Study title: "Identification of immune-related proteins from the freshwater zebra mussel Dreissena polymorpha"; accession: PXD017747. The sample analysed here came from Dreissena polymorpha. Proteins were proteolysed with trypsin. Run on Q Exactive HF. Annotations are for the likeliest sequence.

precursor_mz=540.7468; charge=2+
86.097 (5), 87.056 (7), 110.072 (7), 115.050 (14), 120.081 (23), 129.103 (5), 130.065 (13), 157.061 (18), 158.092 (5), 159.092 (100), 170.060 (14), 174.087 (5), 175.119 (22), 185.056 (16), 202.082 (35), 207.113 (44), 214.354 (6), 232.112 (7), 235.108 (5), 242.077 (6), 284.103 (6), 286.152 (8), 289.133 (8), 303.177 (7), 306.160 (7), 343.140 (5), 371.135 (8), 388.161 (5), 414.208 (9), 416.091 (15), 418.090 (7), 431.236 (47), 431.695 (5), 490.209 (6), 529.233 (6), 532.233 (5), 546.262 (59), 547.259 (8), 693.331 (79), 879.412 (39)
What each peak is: 175.119 [y1] | 303.177 [y2] | 431.236 [y3] | 546.262 [y4] | 693.331 [y5] | 879.412 [y6] | 202.082 [b2] | 388.161 [b3] | 158.092 [y1-NH3] | 286.152 [y2-NH3] | 414.208 [y3-NH3] | 529.233 [y4-NH3] | 431.695 [y6-NH3++] | 185.056 [b2-NH3] | 371.135 [b3-NH3] | 174.087 [a2] | 532.233 [parent-NH3++] | 87.056 [imm. N] | 120.081 [imm. F] | 159.092 [imm. W]
Peptide: SNWFDQQR
How sure: 0.99
Chemical formula: C47H65N15O15; Monoisotopic mass: 1079.4785 Da; Error: +0.5 ppm; Explained intensity: 70%; Bond coverage: 6 of 7; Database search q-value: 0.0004; Order taken from the database: S1-N2